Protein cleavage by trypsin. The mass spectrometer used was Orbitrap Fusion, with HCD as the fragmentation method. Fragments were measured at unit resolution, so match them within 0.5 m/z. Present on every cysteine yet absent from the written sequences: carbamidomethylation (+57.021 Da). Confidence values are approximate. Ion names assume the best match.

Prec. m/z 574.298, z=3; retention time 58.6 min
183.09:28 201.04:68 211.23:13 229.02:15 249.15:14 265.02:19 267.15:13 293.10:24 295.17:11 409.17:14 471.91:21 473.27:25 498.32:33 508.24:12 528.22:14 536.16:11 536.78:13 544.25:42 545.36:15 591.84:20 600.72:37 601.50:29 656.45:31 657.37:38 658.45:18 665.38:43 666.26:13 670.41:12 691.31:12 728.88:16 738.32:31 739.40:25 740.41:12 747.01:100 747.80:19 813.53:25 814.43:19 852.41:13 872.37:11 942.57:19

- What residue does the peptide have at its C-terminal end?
  Lysine (K).

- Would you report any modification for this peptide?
  No modifications to list.

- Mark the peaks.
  {"747.01": "y13²⁺", "201.04": "a2", "665.38": "y12²⁺", "544.25": "y5", "657.37": "y6", "600.72": "y11²⁺", "498.32": "y13³⁺", "656.45": "y12-H2O²⁺", "473.27": "y4", "813.53": "y8", "471.91": "y9²⁺", "591.84": "y11-H2O²⁺", "942.57": "y9", "658.45": "y6+i", "545.36": "y5+i", "229.02": "b2", "536.78": "y10²⁺"}

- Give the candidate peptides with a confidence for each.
  EVYEEEEGVIAGIRK
Confidence: 99%

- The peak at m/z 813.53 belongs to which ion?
  Ion: y8. m/z: 813.53. Corresponds to the last 8 residues (GVIAGIRK), charge 1+.

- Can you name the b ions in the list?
  b2.

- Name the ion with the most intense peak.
  mz=747.01; ion=y13²⁺; description=the last 13 residues (YEEEEGVIAGIRK), charge 2+

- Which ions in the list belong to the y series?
  y4, y5, y6, y8, y9, y10, y11, y12 and y13.